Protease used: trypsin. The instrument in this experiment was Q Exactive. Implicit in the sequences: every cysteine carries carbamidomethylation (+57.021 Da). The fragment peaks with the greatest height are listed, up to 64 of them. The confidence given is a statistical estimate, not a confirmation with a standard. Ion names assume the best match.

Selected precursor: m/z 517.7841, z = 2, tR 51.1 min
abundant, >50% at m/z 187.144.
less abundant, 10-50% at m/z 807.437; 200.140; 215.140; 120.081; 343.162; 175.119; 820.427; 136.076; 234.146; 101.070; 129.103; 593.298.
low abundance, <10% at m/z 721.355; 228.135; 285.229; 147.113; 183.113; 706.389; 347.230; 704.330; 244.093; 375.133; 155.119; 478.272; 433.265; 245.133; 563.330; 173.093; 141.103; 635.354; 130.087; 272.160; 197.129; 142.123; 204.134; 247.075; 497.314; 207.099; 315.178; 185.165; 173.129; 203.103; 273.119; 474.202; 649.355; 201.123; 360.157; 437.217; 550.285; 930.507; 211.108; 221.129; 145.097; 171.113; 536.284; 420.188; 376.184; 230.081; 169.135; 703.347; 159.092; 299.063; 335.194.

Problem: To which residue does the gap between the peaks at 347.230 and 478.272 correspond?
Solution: The residue matching the gap of 131.042 is methionine (M), residue mass 131.040.

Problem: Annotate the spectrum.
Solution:
  147.113 y1
  234.146 y2
  347.230 y3
  478.272 y4
  593.298 y5
  721.355 y6
  820.427 y7
  215.140 b2
  129.103 y1-H2O
  130.087 y1-NH3
  703.347 y6-H2O
  704.330 y6-NH3
  197.129 b2-H2O
  187.144 a2
  173.129 int(LS-CO)
  183.113 int(LS-H2O)
  200.140 int(VQ-CO)
  201.123 int(LS)
  228.135 int(VQ)
  244.093 int(QD)
  245.133 int(ML)
  247.075 int(DM)
  343.162 int(VQD)
  360.157 int(DML)
  375.133 int(QDM)
  474.202 int(VQDM)
  101.070 Q immonium

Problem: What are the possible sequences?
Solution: {"TLVQDMLSK": "99%"}

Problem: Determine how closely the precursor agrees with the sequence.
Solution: The calculated m/z comes out at 517.7812, for an error of +5.7 ppm.

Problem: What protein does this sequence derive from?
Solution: Aspartyl/glutamyl-tRNA(Asn/Gln) amidotransferase, B subunit (HMPREF9195_00576, A0AA87NNK9, Treponema medium), residues 413 to 421.

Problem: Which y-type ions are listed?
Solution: y1, y2, y3, y4, y5, y6 and y7.

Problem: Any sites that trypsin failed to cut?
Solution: Missed cleavages: none.